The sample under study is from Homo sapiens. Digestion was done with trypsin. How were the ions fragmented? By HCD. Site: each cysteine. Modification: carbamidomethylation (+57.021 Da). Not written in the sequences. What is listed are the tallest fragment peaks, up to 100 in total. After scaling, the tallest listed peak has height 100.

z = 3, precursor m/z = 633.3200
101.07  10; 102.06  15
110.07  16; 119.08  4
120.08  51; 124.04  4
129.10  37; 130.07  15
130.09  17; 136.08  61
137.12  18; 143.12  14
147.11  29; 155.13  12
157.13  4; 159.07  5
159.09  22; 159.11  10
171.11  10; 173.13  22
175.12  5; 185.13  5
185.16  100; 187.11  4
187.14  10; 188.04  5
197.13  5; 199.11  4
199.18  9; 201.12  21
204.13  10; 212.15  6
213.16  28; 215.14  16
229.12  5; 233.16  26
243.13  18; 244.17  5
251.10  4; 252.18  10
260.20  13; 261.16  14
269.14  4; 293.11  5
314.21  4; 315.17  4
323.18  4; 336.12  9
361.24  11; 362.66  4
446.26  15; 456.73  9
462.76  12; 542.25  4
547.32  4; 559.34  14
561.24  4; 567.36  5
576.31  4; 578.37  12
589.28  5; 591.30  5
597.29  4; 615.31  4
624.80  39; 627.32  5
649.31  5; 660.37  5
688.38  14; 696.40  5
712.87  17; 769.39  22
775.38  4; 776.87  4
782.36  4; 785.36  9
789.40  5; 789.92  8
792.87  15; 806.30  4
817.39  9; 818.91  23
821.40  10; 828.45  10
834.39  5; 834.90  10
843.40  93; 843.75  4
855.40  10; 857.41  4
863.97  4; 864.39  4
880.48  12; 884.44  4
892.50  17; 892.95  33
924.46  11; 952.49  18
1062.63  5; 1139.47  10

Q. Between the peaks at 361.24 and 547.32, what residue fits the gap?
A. Observed 186.08, residue mass 186.08, matched to tryptophan (W).

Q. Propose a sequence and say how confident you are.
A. IVTCGTDRN(deam)AYVWTLK
Match probability: 99%

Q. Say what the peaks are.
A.
m/z 129.10: y1-18
m/z 130.09: y1-17
m/z 136.08: Imm-Y
m/z 147.11: y1
m/z 159.09: Imm-W
m/z 185.16: a2
m/z 213.16: b2
m/z 260.20: y2
m/z 314.21: b3
m/z 361.24: y3
m/z 547.32: y4
m/z 576.31: y9^2+
m/z 627.32: precursor-18^3+
m/z 712.87: y12^2+
m/z 792.87: y13^2+
m/z 834.39: y14-18^2+
m/z 834.90: y14-17^2+
m/z 843.40: y14^2+
m/z 880.48: y7

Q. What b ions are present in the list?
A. b2 and b3.

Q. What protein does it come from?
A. Actin-related protein 2/3 complex subunit 1B (ARPC1B, O15143), residues 67 to 82.

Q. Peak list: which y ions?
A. y1, y2, y3, y4, y7, y9, y12, y13 and y14.